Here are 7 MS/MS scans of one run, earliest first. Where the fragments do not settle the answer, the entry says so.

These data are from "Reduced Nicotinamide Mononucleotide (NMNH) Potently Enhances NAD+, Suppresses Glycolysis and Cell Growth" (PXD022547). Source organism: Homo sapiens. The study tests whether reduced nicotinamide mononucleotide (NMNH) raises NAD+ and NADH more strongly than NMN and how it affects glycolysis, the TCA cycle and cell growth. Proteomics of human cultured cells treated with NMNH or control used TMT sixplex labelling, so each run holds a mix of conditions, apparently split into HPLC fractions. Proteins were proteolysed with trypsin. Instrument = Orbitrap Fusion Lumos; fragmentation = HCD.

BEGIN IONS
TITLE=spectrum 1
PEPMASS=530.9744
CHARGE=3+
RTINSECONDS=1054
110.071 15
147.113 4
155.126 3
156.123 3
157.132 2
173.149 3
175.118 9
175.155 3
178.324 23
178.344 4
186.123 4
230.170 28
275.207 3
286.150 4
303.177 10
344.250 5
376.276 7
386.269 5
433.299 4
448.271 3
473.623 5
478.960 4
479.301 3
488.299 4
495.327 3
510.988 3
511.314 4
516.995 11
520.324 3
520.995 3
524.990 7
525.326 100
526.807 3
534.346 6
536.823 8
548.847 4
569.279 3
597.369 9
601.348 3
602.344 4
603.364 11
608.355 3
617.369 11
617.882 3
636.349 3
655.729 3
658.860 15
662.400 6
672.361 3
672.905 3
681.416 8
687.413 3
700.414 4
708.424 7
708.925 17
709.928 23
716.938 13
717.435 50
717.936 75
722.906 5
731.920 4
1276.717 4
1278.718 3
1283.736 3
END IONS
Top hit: unknown

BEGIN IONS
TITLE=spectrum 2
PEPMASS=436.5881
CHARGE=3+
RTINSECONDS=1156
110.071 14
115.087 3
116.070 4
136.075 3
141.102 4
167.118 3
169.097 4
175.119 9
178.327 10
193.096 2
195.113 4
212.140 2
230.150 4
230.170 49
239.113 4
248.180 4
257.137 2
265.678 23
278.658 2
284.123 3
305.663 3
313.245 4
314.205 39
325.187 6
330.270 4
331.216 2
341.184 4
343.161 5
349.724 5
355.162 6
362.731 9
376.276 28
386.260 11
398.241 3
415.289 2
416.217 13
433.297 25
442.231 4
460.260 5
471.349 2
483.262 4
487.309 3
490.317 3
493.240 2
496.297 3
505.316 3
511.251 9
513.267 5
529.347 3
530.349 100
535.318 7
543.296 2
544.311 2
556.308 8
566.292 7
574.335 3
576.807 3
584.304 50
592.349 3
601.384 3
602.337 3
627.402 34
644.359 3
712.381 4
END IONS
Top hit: no confident match

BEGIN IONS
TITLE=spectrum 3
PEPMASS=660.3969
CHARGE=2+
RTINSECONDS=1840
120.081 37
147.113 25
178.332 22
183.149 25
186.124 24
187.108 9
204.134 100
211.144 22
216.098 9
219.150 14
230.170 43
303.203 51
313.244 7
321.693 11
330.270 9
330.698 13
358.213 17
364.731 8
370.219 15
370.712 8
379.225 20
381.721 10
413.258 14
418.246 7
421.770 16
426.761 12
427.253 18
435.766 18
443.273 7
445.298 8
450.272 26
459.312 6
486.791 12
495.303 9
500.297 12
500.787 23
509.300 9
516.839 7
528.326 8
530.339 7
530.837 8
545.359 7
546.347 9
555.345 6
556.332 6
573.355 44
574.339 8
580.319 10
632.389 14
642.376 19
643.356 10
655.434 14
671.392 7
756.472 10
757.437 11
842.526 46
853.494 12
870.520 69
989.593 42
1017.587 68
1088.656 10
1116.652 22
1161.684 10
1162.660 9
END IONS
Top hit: none found

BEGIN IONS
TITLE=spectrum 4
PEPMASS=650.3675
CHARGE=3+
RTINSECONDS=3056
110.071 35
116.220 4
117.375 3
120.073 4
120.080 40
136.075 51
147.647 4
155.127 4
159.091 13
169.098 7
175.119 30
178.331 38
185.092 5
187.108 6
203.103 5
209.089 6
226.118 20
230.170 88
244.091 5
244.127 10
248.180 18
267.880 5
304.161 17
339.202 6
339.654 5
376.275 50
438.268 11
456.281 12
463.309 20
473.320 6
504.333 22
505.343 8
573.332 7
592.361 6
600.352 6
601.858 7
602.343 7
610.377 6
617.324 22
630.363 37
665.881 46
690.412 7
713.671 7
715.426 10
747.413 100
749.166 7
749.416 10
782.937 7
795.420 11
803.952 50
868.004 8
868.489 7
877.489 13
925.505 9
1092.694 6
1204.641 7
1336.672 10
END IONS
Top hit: unknown

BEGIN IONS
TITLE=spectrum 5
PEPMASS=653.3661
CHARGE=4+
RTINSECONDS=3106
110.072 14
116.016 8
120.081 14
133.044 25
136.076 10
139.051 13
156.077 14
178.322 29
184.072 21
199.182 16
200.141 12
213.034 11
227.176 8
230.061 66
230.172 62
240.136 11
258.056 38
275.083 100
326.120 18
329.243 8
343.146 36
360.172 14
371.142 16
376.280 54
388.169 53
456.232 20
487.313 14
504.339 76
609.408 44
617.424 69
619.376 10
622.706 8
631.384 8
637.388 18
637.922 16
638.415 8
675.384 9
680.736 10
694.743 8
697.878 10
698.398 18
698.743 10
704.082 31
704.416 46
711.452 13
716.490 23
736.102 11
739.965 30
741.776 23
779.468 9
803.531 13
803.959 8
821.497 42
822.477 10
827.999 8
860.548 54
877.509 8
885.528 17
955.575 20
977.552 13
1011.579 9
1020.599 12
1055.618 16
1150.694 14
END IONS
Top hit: none found

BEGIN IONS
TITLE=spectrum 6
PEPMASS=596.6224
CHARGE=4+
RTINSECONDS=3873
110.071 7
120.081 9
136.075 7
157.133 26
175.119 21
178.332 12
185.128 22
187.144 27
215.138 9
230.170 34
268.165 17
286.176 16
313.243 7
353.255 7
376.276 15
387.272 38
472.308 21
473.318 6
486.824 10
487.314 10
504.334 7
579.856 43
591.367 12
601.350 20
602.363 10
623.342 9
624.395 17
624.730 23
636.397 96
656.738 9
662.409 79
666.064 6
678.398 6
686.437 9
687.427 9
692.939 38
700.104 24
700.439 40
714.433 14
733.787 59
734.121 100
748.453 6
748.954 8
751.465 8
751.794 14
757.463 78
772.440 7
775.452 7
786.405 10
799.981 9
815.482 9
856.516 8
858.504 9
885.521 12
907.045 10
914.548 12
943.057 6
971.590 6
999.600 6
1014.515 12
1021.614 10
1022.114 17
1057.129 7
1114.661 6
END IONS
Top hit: [+42.0106]-VK[+229.1629]LAAK[+229.1629]C[+57.0215]ILADPAVGK[+229.1629], probability 0.40
Fragment matches: 376.28 y1; 815.48 y6; 999.60 y8; 636.40 b7^2; 692.94 b8^2; 230.17 tag ion

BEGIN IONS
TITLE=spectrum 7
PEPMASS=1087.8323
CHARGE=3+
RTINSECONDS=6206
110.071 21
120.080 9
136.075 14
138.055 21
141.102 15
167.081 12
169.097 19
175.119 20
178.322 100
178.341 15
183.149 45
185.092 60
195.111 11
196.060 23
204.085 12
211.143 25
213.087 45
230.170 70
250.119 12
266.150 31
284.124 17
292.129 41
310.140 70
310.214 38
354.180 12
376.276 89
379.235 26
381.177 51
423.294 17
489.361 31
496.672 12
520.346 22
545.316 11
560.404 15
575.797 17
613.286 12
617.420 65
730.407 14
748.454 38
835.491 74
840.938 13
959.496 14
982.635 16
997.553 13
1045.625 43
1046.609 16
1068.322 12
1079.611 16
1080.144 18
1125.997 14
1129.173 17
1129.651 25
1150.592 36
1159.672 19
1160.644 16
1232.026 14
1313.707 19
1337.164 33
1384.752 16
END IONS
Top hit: not identified